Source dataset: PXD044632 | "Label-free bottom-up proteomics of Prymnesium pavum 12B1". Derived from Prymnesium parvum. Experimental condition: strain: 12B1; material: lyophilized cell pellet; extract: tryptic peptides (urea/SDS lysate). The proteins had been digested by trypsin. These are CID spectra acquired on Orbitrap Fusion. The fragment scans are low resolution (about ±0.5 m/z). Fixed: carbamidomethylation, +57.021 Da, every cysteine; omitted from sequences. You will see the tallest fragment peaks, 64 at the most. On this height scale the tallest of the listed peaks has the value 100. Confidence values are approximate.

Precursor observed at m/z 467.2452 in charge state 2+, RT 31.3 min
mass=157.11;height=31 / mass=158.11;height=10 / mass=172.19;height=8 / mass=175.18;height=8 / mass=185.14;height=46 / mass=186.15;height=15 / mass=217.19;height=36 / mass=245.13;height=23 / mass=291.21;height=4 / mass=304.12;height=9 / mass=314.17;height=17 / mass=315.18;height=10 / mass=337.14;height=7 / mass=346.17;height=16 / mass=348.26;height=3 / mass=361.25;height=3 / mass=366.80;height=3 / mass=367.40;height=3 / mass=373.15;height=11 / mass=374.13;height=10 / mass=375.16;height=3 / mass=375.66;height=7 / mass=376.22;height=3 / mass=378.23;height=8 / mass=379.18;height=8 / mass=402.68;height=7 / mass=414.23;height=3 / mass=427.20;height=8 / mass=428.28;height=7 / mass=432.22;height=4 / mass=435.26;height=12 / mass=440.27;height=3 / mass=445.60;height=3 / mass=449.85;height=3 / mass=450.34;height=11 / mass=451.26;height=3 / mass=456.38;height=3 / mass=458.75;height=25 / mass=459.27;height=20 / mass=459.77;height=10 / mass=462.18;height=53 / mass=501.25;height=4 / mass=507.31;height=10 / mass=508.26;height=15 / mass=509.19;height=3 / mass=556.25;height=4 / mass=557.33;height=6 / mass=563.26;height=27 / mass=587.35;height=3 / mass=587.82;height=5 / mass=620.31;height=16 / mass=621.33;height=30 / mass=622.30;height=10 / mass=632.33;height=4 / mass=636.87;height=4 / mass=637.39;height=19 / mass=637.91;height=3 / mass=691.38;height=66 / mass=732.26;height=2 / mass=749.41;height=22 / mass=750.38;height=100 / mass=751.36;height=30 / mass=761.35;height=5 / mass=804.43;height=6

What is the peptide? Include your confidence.
ALELESSGK, 99%

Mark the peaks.
157.11 (a_2), 185.14 (b_2), 291.21 (y_3), 314.17 (b_3), 361.25 (y_4-NH3), 378.23 (y_4), 427.20 (b_4), 507.31 (y_5), 556.25 (b_5), 620.31 (y_6), 732.26 (y_7-NH3), 749.41 (y_7)

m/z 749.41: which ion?
m/z 749.41 corresponds to y_7, i.e. the last 7 residues (ELESSGK), charge 1+.

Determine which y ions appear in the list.
y3, y4, y5, y6 and y7.

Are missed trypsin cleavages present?
None were missed.